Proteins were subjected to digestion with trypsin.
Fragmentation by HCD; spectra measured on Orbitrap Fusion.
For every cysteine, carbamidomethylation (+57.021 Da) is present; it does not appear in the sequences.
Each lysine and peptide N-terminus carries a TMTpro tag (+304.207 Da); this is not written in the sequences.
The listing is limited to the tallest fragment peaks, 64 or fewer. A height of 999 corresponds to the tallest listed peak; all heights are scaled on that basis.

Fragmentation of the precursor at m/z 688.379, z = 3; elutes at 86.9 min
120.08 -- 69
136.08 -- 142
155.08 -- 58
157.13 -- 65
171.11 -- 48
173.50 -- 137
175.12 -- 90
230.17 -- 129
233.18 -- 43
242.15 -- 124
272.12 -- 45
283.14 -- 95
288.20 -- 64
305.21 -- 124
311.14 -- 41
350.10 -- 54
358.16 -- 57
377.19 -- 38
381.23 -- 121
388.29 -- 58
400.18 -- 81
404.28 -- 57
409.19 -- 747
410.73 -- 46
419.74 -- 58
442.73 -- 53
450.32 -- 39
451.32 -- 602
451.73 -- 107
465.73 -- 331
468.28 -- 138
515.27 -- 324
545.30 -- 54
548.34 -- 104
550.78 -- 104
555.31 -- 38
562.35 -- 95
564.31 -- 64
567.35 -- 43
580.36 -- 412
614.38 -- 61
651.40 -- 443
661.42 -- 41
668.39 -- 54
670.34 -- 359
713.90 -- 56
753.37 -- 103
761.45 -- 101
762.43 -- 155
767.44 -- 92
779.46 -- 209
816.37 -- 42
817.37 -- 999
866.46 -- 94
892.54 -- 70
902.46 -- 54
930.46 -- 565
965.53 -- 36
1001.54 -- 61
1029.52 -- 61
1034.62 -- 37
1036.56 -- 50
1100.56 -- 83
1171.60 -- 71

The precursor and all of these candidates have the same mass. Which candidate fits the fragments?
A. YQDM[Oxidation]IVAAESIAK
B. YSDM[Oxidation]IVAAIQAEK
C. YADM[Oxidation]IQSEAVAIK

Option B.

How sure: high
Peaks accounted for: 817.37 (b4), 451.32 (y1), 930.46 (b5), 651.40 (y3), 580.36 (y2), 670.34 (b3), 779.46 (y4), 762.43 (y4-NH3), 136.08 (Imm-Y), 468.28 (b1), 305.21 (cleaved tag), 242.15 (int(IQ)), 381.23 (y4-H2O^2), 753.37 (b4-CH4SO), 761.45 (y4-H2O), 562.35 (y2-H2O), 866.46 (b5-CH4SO), 1100.56 (b7), 1171.60 (b8), 892.54 (y5), 1029.52 (b6), 350.10 (int(SDM[Oxidation])), 902.46 (a5), 1036.56 (b7-CH4SO), 171.11 (int(VA)), 567.35 (y8^2), 555.31 (b2), 1034.62 (y7), 965.53 (b6-CH4SO)